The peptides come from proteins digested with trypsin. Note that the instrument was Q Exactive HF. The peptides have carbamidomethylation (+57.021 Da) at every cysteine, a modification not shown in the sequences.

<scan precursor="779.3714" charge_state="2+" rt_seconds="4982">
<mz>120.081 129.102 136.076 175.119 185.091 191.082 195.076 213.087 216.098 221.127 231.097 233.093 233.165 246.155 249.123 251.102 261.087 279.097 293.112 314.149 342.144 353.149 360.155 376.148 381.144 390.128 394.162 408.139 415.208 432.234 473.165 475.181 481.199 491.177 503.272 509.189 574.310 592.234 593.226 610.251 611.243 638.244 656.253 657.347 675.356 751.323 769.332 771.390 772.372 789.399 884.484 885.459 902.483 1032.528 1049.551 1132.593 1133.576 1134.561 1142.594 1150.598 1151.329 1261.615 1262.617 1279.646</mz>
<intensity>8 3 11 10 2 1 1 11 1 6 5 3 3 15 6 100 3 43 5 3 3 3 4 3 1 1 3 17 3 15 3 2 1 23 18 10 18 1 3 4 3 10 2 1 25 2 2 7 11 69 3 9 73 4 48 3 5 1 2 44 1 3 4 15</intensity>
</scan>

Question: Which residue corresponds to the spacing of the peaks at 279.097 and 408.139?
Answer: Observed 129.042, residue mass 129.043, matched to glutamate (E).

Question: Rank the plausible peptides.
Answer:
1. DYETFLNTAAWAR | 0.99

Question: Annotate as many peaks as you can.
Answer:
mz,ion
120.081,Imm-F
136.076,Imm-Y
175.119,y1
213.087,int. ET-H2O
216.098,int. NT
221.127,int. TF-CO
231.097,int. ET
246.155,y2
249.123,int. TF
251.102,a2
261.087,b2-H2O
279.097,b2
293.112,int. YE
376.148,int. YET-H2O
390.128,b3-H2O
394.162,int. YET
408.139,b3
415.208,y3-NH3
432.234,y3
491.177,b4-H2O
503.272,y4
509.189,b4
574.310,y5
638.244,b5-H2O
656.253,b5
657.347,y6-H2O
675.356,y6
751.323,b6-H2O
769.332,b6
771.390,y7-H2O
772.372,y7-NH3
789.399,y7
885.459,y8-NH3
902.483,y8
1032.528,y9-NH3
1049.551,y9
1132.593,y10-H2O
1133.576,y10-NH3
1150.598,y10
1262.617,y11-NH3
1279.646,y11

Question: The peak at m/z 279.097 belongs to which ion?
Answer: The ion observed at m/z 279.097 is b2. It represents the first 2 residues (DY), charge 1+.

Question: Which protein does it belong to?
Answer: Uncharacterized protein (A0A7M7PXX6), residues 117 to 129; it is shared, with other genes numbering 2.